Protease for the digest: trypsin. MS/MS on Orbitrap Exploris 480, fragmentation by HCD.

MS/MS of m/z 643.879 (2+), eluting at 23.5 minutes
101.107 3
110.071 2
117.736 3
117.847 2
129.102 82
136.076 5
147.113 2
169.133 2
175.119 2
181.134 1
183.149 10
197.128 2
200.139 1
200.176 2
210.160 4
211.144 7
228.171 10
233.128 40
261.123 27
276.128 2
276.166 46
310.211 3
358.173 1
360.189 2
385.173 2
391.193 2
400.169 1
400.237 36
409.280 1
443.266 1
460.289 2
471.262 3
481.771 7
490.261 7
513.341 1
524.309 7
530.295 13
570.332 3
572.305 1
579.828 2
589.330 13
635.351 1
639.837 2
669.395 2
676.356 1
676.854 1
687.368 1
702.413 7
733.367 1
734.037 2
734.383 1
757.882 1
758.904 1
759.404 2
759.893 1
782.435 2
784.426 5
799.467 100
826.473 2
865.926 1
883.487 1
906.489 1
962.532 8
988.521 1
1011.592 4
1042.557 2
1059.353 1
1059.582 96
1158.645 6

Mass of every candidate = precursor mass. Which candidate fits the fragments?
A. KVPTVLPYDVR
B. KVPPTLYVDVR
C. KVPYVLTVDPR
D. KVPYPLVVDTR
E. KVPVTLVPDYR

It is D, KVPYPLVVDTR.

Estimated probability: 99%
Ions assigned: 101.107 a1, 136.076 imm Y, 169.133 VP-CO internal, 175.119 y1, 197.128 VP internal, 200.176 a2, 210.160 b2-H2O, 211.144 b2-NH3, 228.171 b2, 233.128 PY-CO internal, 261.123 PY internal, 276.166 y2, 310.211 PLV internal, 358.173 PYP internal, 360.189 VPY internal, 391.193 y3, 400.237 y7^2, 409.280 PLVV internal, 471.262 b4-NH3, 481.771 y8^2, 490.261 y4, 524.309 PLVVD internal, 530.295 y9^2, 570.332 PYPLV internal, 572.305 y5-NH3, 579.828 y10^2, 589.330 y5, 669.395 PYPLVV internal, 702.413 y6, 782.435 y7-NH3, 799.467 y7, 962.532 y8, 1011.592 b9, 1042.557 y9-NH3, 1059.582 y9, 1158.645 y10